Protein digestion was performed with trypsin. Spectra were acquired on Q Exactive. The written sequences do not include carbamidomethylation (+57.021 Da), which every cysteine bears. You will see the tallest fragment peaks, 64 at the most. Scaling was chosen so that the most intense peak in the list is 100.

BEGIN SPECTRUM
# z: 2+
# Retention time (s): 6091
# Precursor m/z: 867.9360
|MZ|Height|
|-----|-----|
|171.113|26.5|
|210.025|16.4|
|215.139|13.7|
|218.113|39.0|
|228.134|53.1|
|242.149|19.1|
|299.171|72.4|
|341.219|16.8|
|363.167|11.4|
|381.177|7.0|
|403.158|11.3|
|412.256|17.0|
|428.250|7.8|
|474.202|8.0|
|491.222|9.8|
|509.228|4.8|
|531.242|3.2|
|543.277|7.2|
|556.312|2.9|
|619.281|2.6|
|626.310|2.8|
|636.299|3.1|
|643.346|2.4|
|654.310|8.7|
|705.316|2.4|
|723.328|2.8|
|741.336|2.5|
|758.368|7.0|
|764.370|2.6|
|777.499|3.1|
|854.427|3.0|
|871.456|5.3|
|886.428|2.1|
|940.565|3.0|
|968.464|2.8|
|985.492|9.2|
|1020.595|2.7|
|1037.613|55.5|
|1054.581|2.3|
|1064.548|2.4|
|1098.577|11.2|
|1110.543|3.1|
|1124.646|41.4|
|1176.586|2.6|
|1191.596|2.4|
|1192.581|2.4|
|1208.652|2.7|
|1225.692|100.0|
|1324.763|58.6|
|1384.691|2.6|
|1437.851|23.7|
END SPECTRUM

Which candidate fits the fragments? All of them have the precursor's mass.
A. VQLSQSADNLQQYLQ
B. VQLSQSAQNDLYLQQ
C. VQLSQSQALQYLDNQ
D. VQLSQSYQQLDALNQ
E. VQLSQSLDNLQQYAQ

Answer: E
Tally of matched b and y ions: 5 for A, 5 for B, 5 for C, 5 for D and 10 for E.

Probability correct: 98%
Marked peaks: {"y2": 218.113, "b2": 228.134, "b3": 341.219, "y3-18": 363.167, "y3": 381.177, "b4": 428.250, "y4-18": 491.222, "b5": 556.312, "b6-17": 626.310, "b6": 643.346, "b8-17": 854.427, "b8": 871.456, "b9-17": 968.464, "b9": 985.492, "b10": 1098.577}